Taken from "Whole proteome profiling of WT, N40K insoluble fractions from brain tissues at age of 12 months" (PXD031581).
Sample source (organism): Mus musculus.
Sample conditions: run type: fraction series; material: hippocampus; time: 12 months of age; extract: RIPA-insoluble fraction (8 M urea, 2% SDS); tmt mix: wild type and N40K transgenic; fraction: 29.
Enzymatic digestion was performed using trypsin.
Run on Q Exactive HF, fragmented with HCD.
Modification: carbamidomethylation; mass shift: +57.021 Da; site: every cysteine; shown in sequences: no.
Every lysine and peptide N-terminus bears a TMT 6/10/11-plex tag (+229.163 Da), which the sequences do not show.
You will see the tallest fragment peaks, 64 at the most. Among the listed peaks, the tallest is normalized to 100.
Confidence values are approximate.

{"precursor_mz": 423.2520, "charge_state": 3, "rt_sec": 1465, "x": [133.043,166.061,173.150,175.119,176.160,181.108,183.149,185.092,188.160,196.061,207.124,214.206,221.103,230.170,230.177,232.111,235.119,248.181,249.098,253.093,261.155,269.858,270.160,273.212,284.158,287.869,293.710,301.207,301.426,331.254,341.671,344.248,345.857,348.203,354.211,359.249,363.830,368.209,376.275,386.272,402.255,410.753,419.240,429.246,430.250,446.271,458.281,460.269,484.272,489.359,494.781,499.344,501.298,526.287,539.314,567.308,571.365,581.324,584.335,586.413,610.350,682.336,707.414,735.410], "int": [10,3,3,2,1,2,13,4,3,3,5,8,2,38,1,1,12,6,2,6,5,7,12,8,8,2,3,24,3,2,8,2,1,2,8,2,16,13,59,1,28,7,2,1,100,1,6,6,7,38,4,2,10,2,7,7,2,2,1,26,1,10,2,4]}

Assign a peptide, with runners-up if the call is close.
#1 AEHDPLK [0.99]

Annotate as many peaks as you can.
230.170 = tag ion, 253.093 = int(HD), 273.212 = a1, 284.158 = b3²⁺, 293.710 = y3²⁺, 301.207 = b1, 341.671 = b4²⁺, 359.249 = y1-NH3, 376.275 = y1, 402.255 = a2, 430.250 = b2, 484.272 = y6²⁺, 489.359 = y2, 539.314 = a3, 567.308 = b3, 586.413 = y3, 682.336 = b4

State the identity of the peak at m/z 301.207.
The ion b1 accounts for m/z 301.207: the first residue (A), charge 1+.